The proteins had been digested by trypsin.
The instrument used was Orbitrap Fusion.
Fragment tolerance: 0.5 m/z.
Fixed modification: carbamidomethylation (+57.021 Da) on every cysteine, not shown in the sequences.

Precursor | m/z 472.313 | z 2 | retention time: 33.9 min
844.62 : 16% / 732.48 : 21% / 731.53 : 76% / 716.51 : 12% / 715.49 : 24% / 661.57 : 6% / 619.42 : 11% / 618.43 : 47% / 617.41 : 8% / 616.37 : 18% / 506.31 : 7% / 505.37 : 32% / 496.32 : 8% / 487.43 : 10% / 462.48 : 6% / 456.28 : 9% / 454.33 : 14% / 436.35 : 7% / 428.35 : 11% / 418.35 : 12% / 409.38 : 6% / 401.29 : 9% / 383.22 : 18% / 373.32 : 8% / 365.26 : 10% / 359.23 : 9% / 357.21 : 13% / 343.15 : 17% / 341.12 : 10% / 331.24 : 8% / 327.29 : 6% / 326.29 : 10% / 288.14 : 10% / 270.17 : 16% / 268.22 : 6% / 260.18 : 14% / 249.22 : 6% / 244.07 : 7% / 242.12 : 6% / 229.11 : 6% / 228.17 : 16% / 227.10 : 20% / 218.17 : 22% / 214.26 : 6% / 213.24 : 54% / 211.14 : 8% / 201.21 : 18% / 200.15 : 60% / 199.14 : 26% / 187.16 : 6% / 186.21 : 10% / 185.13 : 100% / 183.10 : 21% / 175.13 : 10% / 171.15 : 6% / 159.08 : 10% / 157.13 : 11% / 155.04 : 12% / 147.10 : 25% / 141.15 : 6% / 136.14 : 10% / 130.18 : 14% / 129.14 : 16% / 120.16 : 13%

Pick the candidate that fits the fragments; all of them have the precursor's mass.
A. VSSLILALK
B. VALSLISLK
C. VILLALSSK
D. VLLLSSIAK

D, namely VLLLSSIAK. Totals of matched b and y ions: 5 for A, 4 for B, 7 for C and 10 for D.

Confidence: 99%
Explained peaks: y1 at 147.10, y2 at 218.17, y3 at 331.24, y4 at 418.35, y5 at 505.37, y6 at 618.43, y7 at 731.53, y8 at 844.62, b2 at 213.24, b3 at 326.29, y1-H2O at 129.14, y2-H2O at 200.15, y4-NH3 at 401.29, a2 at 185.13, y5 iso1 at 506.31, y6 iso1 at 619.42, y7 iso1 at 732.48